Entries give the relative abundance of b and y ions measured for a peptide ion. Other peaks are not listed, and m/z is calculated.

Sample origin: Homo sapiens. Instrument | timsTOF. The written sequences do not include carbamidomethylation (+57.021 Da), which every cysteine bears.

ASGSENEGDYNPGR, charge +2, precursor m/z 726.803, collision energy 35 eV
329.193 : 100 y3
432.173 : 33 b5
443.236 : 58 y4
546.215 : 18 b6
606.299 : 33 y5
675.258 : 29 b7
721.326 : 28 y6
778.348 : 39 y7
847.306 : 42 b9
907.390 : 37 y8
1010.370 : 16 b10
1021.433 : 26 y9
1124.413 : 25 b11
1150.476 : 41 y10

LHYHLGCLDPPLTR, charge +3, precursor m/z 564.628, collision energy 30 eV
276.167 : 28 y2
292.182 : 26 y5^2
389.251 : 17 y3
414.214 : 24 b3
441.208 : 26 b7^2
486.303 : 17 y4
551.273 : 13 b4
555.263 : 40 b9^2
571.305 : 23 y10^2
583.356 : 100 y5
639.835 : 23 y11^2
664.357 : 28 b5
698.383 : 6 y6
721.366 : 25 y12^2
721.378 : 20 b6
811.467 : 56 y7
881.409 : 28 b7
994.493 : 16 b8
1028.519 : 9 y9
1109.520 : 18 b9
1141.603 : 11 y10

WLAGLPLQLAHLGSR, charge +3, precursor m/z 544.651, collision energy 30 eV
300.171 : 86 b2
319.172 : 87 y3
371.208 : 66 b3
432.257 : 58 y4
441.251 : 92 y8^2
497.793 : 85 y9^2
541.313 : 96 b5
546.320 : 65 y10^2
569.315 : 50 y5
602.862 : 98 y11^2
640.353 : 80 y6
666.891 : 100 y13^2
753.437 : 84 y7
881.495 : 89 y8
994.579 : 12 y9
1091.632 : 49 y10

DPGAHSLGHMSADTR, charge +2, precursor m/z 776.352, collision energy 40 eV
276.167 : 100 y2
462.231 : 14 y4
478.204 : 23 b5
549.263 : 31 y5
565.237 : 46 b6
680.303 : 32 y6
735.342 : 33 b8
872.401 : 38 b9
874.384 : 22 y8
1074.500 : 29 y10
1161.511 : 38 b12
1276.537 : 27 b13

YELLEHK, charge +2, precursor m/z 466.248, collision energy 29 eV
284.172 : 36 y2
293.113 : 7 b2
413.214 : 35 y3
526.298 : 27 y4
639.382 : 100 y5
768.425 : 76 y6

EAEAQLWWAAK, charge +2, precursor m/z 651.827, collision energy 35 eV
289.187 : 53 y3
330.130 : 89 b3
401.167 : 64 b4
475.266 : 100 y4
529.225 : 22 b5
642.309 : 51 b6
661.346 : 89 y5
774.430 : 95 y6
902.488 : 71 y7
973.525 : 9 y8
1085.505 : 18 b9
1102.568 : 69 y9

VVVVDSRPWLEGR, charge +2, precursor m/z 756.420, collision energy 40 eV
298.213 : 50 b3
361.183 : 51 y3
512.308 : 33 b5
599.340 : 57 b6
755.441 : 72 b7
757.399 : 100 y6
1000.532 : 22 y8
1038.573 : 48 b9
1214.628 : 52 y10
1280.700 : 52 b11

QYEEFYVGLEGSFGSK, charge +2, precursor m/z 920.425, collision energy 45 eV
421.172 : 64 b3
525.267 : 47 y5
550.214 : 42 b4
582.288 : 54 y6
697.283 : 49 b5
711.331 : 38 y7
824.415 : 28 y8
860.346 : 57 b6
881.436 : 100 y9
980.505 : 34 y10
1143.568 : 9 y11
1419.679 : 34 y13

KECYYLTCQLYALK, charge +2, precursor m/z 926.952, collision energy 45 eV
331.234 : 56 y3
581.239 : 52 b4
744.302 : 100 b5
857.386 : 48 b6
895.471 : 45 y7
996.518 : 45 y8
1109.602 : 56 y9
1246.523 : 38 b9
1272.666 : 46 y10
1359.607 : 9 b10

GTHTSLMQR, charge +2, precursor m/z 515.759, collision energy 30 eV
397.183 : 29 b4
434.218 : 20 y3
547.302 : 51 y4
597.299 : 45 b6
634.334 : 35 y5
728.340 : 27 b7
735.382 : 100 y6
856.398 : 32 b8
872.441 : 60 y7

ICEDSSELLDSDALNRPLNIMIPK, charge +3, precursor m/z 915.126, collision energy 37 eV
274.122 : 27 b2
403.165 : 58 b3
518.192 : 36 b4
605.224 : 73 b5
690.413 : 79 y12^2
692.256 : 47 b6
715.417 : 44 y6
747.927 : 60 y13^2
791.443 : 75 y14^2
848.956 : 18 y15^2
934.382 : 49 b8
962.040 : 8 y17^2
1026.562 : 42 y18^2
1047.466 : 25 b9
1070.078 : 22 y19^2
1113.594 : 71 y20^2
1162.493 : 67 b10
1171.107 : 44 y21^2
1235.628 : 54 y22^2
1315.644 : 100 y23^2

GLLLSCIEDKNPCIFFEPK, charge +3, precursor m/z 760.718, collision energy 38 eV
244.166 : 100 y2
284.197 : 38 b3
373.208 : 44 y3
519.260 : 74 y8^2
520.277 : 70 y4
644.344 : 41 b6
667.345 : 46 y5
762.364 : 51 y12^2
780.429 : 60 y6
898.921 : 67 y14^2
940.460 : 47 y7
942.437 : 35 y15^2
998.979 : 7 y16^2
1037.512 : 35 y8
1055.521 : 36 y17^2
1279.650 : 15 y10

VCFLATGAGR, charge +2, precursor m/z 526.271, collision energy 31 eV
260.106 : 34 b2
303.178 : 35 y3
360.199 : 24 y4
407.175 : 51 b3
461.247 : 61 y5
532.284 : 63 y6
591.296 : 21 b5
645.368 : 46 y7
792.436 : 100 y8
820.402 : 26 b8
952.467 : 28 y9

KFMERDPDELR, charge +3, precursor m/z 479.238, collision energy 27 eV
268.630 : 19 b4^2
288.203 : 14 y2
407.211 : 10 b3
417.246 : 16 y3
532.273 : 38 y4
574.756 : 8 b9^2
580.772 : 35 y9^2
629.325 : 32 y5
654.306 : 100 y10^2
744.352 : 11 y6
807.382 : 5 b6
1148.504 : 6 b9